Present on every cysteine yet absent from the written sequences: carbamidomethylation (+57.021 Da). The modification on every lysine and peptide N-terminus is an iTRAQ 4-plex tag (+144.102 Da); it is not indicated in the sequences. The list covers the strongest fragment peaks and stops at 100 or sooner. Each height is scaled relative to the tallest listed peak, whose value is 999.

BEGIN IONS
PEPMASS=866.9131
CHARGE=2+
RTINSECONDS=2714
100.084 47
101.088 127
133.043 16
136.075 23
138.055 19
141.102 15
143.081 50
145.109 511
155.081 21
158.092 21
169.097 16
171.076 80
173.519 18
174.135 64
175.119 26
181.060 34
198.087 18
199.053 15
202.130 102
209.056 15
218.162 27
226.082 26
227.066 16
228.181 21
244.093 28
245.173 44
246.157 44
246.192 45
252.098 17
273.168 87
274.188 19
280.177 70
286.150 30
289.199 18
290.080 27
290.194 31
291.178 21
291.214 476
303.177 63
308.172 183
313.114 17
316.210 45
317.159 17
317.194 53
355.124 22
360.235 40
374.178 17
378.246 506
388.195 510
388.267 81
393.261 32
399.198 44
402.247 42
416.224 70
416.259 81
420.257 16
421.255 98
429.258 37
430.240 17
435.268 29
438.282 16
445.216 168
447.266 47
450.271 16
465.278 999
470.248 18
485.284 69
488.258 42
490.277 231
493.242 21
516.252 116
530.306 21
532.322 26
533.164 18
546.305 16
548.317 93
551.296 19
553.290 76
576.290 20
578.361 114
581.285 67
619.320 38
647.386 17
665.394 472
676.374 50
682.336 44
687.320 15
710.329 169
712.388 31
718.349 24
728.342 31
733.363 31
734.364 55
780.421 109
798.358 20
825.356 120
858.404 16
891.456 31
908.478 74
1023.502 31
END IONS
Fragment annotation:
291.214 y1
378.246 y2
465.278 y3
578.361 y4
665.394 y5
780.421 y6
908.478 y7
1023.502 y8
308.172 b1
421.255 b2
581.285 b3
710.329 b4
825.356 b5
274.188 y1-NH3
360.235 y2-H2O
447.266 y3-H2O
647.386 y5-H2O
891.456 y7-NH3
280.177 a1
393.261 a2
553.290 a3
682.336 a4
858.404 p-NH3²⁺
244.093 internal N[Deamidated]Q
290.080 internal CE
533.164 internal CEN[Deamidated]Q
133.043 immonium C(cam)
136.075 immonium Y
145.109 whole tag
Sequences that fit:
1. YICEN[Deamidated]QDSISSK | 0.99
Bond coverage: 11 of 11; Protein's organism: Homo sapiens; Observed mass: 1731.812 Da; Order not fixed by the main ion series: none

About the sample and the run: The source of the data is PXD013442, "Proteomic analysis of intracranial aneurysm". The analysed material came from Homo sapiens. Sample details: material: brain vessel tissue; groups in itraq mix: control and three intracranial aneurysm subgroups (pooled). The proteins were cleaved with trypsin. Data were collected with HCD fragmentation on LTQ Orbitrap.